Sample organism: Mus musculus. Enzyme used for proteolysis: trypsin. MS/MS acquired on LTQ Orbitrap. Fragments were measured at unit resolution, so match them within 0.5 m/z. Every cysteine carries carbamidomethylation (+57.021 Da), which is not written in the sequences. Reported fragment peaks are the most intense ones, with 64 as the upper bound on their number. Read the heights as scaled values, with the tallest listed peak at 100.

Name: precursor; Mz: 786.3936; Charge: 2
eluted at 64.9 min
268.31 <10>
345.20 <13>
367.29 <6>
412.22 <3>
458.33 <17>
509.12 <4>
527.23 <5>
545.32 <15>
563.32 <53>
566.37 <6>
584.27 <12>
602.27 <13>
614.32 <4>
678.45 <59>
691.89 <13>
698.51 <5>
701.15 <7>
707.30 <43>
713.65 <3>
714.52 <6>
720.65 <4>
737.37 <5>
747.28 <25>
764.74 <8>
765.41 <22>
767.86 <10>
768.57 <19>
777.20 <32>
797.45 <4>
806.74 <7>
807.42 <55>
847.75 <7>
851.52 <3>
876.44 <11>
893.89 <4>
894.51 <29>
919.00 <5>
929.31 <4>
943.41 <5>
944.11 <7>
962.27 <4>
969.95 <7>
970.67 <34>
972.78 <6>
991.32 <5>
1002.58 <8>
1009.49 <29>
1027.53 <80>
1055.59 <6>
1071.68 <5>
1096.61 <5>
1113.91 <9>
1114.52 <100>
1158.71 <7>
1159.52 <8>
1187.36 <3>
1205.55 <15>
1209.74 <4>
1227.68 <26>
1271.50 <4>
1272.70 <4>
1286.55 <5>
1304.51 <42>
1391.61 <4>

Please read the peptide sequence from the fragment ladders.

With m/z 786.3936 and charge 2+, the precursor has a neutral mass of 1570.773 Da.

From the C-terminus, the y series, with water plus one proton (19.018) as its origin:
y? 268.31: +249.29 = residues left unassigned
y? 367.29: +98.98 = V
y? 563.32: +196.03 = maybe P + V; order not shown
y? 678.45: +115.13 = D
y? 807.42: +128.97 = E
y? 970.67: +163.25 = Y
y? 1027.53: +56.86 = G
y? 1114.52: +86.99 = S
y? 1227.68: +113.16 = L/I
Last y -> MH+ (whole peptide): 344.10 = residues left unassigned

From a start of one proton (1.007), the b ions read from the N-terminal end:
b? 345.20: +344.19 = residues left unassigned
b? 458.33: +113.13 = L/I
b? 545.32: +86.99 = S
b? 602.27: +56.95 = G
b? 765.41: +163.14 = Y
b? 894.51: +129.10 = E
b? 1009.49: +114.98 = D
b? 1205.55: +196.06 = maybe P + V; order not shown
b? 1304.51: +98.96 = V
b? 1391.61: +87.10 = S
Difference between MH+ less water and the last b ion: 162.16 = residues left unassigned

Putting the steps together: (344.19 Da)LSGYED(196.06 Da)VS(162.16 Da). This is not a full sequence. Read L as L or I.

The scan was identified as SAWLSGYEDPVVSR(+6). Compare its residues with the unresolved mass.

Gap 344.19 -> SAW (344.148)
Gap 196.06 -> PV (196.121)
Gap 162.16 -> R(+6) (162.121)
Its calculated mass is 1570.772 Da, and the precursor gives 1570.773.

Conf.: high
What each peak is: 268.31 (y2) | 367.29 (y3) | 563.32 (y5) | 678.45 (y6) | 807.42 (y7) | 970.67 (y8) | 1027.53 (y9) | 1114.52 (y10) | 1227.68 (y11) | 614.32 (y11^2) | 707.30 (y12^2) | 345.20 (b3) | 458.33 (b4) | 545.32 (b5) | 602.27 (b6) | 765.41 (b7) | 894.51 (b8) | 1009.49 (b9) | 1205.55 (b11) | 1304.51 (b12) | 1391.61 (b13) | 1096.61 (y10-H2O) | 1209.74 (y11-H2O) | 527.23 (b5-H2O) | 584.27 (b6-H2O) | 747.28 (b7-H2O) | 876.44 (b8-H2O) | 737.37 (a7) | 777.20 (parent-H2O^2)